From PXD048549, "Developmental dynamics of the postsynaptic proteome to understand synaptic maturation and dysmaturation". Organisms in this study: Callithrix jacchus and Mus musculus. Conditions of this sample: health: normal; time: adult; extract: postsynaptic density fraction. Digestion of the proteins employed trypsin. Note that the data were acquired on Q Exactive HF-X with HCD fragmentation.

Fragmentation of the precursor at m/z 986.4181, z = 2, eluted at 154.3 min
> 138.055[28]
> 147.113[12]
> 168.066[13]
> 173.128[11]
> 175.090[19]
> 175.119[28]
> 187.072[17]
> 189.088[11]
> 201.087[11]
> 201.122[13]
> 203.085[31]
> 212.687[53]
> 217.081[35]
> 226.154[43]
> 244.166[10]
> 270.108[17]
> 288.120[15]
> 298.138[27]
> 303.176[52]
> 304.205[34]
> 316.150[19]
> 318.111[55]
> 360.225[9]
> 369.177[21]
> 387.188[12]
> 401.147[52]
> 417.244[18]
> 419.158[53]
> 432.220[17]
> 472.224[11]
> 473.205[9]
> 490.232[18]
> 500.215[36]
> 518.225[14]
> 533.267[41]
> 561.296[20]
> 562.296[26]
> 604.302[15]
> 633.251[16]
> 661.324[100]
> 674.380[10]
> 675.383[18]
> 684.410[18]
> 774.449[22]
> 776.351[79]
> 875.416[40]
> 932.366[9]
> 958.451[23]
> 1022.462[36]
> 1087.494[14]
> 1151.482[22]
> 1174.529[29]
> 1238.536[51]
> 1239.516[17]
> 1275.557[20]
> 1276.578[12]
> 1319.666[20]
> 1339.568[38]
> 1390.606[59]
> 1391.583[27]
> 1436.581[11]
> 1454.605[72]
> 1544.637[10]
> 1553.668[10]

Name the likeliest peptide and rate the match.
MADTVDTSEM(+15.99)VN(+0.98)GATEQR
Assignment confidence: near certain

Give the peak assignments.
int. TV-CO: 173.128
a2: 175.090
y1: 175.119
int. AD: 187.072
int. TS: 189.088
int. TV: 201.122
b2: 203.085
int. DT: 217.081
int. ADT-H2O: 270.108
int. ADT: 288.120
int. DTV-H2O: 298.138
y2: 303.176
int. DTV: 316.150
b3: 318.111
int. ADTV: 387.188
b4-H2O: 401.147
b4: 419.158
y3: 432.220
a5: 490.232
b5-H2O: 500.215
b5: 518.225
y4: 533.267
y5: 604.302
b6: 633.251
y6: 661.324
y7: 776.351
y8: 875.416
b9-H2O: 932.366
y9-CH4SO: 958.451
y9: 1022.462
y10-CH4SO: 1087.494
y10: 1151.482
y11-CH4SO: 1174.529
y11: 1238.536
y12: 1339.568
y13-CH4SO: 1390.606
y13-H2O: 1436.581
y13: 1454.605
y14: 1553.668

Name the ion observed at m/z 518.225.
The peak at m/z 518.225 comes from b5, that is, the first 5 residues (MADTV), charge 1+.